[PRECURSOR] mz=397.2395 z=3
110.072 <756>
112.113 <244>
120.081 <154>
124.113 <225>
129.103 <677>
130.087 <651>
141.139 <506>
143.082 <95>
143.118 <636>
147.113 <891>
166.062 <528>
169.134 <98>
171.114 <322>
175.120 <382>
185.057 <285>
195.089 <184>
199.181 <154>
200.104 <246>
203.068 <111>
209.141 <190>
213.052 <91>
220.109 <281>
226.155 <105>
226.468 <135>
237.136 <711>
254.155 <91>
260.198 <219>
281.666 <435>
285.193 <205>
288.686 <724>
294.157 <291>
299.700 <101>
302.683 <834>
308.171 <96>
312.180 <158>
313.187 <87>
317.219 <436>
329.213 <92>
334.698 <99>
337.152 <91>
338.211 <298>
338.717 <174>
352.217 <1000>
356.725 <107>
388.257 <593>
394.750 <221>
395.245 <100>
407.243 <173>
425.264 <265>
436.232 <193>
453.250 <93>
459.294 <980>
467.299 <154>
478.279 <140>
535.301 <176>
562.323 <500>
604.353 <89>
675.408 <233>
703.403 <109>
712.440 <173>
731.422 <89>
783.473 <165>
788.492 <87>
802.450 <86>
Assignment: VHGLAGT[Dehydrated]LAAGLK (90%)
PTMs: dehydration on T7
Formula: C54H92N16O14
Precursor error: -1.0 ppm
Explained intensity: 42%
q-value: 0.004
Neutral mass: 1188.697 Da
Stretches of unproven order: V1-H2, T7-L8
Explained peaks: H immonium = 110.072, y1-H2O = 129.103, y1-NH3 = 130.087, y1 = 147.113, int(AAG) = 200.104, a2 = 209.141, b2 = 237.136, y2 = 260.198, b3 = 294.157, int(HGL) = 308.171, int(LAAG) = 313.187, y3 = 317.219, y8 2+ = 356.725, y4 = 388.257, b4 = 407.243, y5 = 459.294, b5 = 478.279, b6 = 535.301, y8 = 712.440, b8 = 731.422, y9 = 783.473

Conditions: Proteolysis was carried out with trypsin. The peptide ions were fragmented by HCD.